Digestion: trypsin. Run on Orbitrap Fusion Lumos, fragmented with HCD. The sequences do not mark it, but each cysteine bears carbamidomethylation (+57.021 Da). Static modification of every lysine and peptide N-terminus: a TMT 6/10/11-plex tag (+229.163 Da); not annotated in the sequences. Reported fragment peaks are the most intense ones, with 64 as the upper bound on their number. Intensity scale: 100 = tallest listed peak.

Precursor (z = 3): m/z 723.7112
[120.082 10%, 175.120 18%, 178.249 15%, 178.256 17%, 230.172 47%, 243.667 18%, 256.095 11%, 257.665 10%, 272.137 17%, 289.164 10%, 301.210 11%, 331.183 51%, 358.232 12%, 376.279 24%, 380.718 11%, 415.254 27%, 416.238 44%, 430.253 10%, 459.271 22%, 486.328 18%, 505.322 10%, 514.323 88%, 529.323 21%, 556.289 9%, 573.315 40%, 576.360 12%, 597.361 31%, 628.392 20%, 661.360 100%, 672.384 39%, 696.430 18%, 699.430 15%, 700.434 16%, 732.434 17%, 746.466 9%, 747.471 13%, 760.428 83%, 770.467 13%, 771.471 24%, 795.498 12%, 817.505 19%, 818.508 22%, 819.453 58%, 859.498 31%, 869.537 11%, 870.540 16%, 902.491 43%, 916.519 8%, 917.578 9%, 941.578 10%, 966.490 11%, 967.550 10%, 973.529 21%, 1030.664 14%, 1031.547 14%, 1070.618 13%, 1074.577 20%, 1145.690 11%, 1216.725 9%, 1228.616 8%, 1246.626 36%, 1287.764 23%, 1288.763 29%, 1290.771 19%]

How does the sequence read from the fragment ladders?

The precursor ion (m/z 723.7112, charge 3+) has a neutral mass of 2168.112 Da.

The y ions, taken from the C-terminus, build up from water plus a proton (19.018):
y1 175.120: +156.102 = R
y2 289.164: +114.044 = N
y4 459.271: +170.107 = a gap that could be A + V, or G + L/I
y5 573.315: +114.044 = N
y6 672.384: +99.069 = V
y7 819.453: +147.069 = F
y8 966.490: +147.037 = M(+15.99)
Beyond the last y ion, up to the whole peptide (MH+): 1202.63 = residues left unassigned

Series: b; read from: N-terminus; start: a proton (1.007):
b1 358.232: +357.225 = Q with the terminal +229.16
b2 415.254: +57.022 = G
b3 514.323: +99.069 = V
b4 661.360: +147.037 = M(+15.99)
b5 760.428: +99.068 = V
b6 859.498: +99.070 = V
b7 916.519: +57.021 = G
b8 1031.547: +115.028 = D

The complement of y 966.490 lies 172.09 from b 1031.547: a gap that could be A + T

These singly charged ions give only part of the sequence: QGVM[Oxidation]VVGD<172.09>M[Oxidation]FVN<170.107>NR.

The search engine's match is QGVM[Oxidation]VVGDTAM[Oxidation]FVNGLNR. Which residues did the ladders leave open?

The gap of 172.09 is TA, calculated 172.085.
The gap of 170.107 is GL, calculated 170.106.
The whole peptide comes to 2168.092 Da, against 2168.112 measured.

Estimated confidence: high
Annotated peaks: 120.08 immonium F; 175.12 y1; 230.17 cleaved tag; 272.14 y2-NH3; 289.16 y2; 358.23 b1; 415.25 b2; 459.27 y4; 486.33 a3; 514.32 b3; 556.29 y5-NH3; 573.32 y5; 597.36 b4-CH4SO; 661.36 b4; 672.38 y6; 696.43 b5-CH4SO; 732.43 a5; 760.43 b5; 795.50 b6-CH4SO; 819.45 y7; 859.50 b6; 902.49 y8-CH4SO; 916.52 b7; 966.49 y8; 967.55 b8-CH4SO; 973.53 y9-CH4SO; 1031.55 b8; 1074.58 y10-CH4SO; 1246.63 y12-CH4SO